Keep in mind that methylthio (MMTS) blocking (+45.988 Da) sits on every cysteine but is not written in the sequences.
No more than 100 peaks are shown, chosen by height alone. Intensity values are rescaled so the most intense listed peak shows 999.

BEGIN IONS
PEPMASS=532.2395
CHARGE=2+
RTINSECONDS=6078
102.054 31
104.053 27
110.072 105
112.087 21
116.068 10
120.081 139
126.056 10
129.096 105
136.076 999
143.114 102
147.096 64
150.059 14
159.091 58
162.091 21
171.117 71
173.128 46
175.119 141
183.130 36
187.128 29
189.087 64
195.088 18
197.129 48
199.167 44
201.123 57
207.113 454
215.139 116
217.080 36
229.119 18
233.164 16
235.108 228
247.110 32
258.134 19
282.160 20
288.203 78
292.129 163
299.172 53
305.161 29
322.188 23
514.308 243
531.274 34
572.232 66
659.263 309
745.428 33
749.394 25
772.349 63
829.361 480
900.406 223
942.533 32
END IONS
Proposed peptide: YAGLSTCFR
Estimated probability: 0.99
Modifications: only the fixed ones; Matched intensity: 60%; Cleavages seen: 7 of 8
Ion assignments: immonium R-NH3 (112.09), immonium F (120.08), immonium Y (136.08), LS-CO internal (173.13), y1 (175.12), ST internal (189.09), LS internal (201.12), a2 (207.11), b2 (235.11), b3 (292.13), y2-NH3 (305.16), y2 (322.19), y4 (572.23), y5 (659.26), y6 (772.35), y8 (900.41)

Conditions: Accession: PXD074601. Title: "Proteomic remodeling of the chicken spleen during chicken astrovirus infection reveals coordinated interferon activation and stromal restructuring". Source organism: Gallus gallus. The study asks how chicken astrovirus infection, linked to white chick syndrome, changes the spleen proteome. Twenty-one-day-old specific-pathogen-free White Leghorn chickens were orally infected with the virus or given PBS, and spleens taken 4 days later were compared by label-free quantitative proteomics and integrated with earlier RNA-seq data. The sample: strain: specific-pathogen-free White Leghorn; material: spleen; time: 4 days post-infection. Digestion: trypsin. Which instrument? Q Exactive.